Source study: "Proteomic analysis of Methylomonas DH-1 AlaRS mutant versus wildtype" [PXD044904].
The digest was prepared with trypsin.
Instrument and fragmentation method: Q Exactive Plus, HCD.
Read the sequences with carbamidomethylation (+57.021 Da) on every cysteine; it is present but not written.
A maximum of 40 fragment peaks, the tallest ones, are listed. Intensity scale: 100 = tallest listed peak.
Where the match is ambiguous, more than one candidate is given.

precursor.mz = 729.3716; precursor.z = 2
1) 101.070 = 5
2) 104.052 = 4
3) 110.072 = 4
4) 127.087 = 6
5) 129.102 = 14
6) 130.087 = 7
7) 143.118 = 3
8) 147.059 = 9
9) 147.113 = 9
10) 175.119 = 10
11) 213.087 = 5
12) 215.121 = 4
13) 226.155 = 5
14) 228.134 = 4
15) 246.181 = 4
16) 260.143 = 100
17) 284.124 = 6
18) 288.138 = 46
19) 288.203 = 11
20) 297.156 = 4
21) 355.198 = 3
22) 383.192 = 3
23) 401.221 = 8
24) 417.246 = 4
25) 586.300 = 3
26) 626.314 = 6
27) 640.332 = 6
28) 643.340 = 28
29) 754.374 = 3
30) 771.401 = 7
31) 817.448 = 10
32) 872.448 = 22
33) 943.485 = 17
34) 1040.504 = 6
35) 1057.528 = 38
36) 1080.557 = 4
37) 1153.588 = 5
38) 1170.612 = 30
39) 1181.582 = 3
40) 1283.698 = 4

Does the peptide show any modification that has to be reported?
Yes, the following: carbamylation on the N-terminus.

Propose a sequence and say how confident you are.
[Carbamyl]-MLINATQPEELR
Certainty: 85%

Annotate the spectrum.
101.070,Imm-Q
104.052,Imm-M
147.059,a1
175.119,y1
228.134,internal IN
260.143,a2
288.138,b2
288.203,y2
401.221,b3
417.246,y3
586.300,b5
626.314,y5-17
643.340,y5
754.374,y6-17
771.401,y6
872.448,y7
943.485,y8
1040.504,y9-17
1057.528,y9
1153.588,y10-17
1170.612,y10
1283.698,y11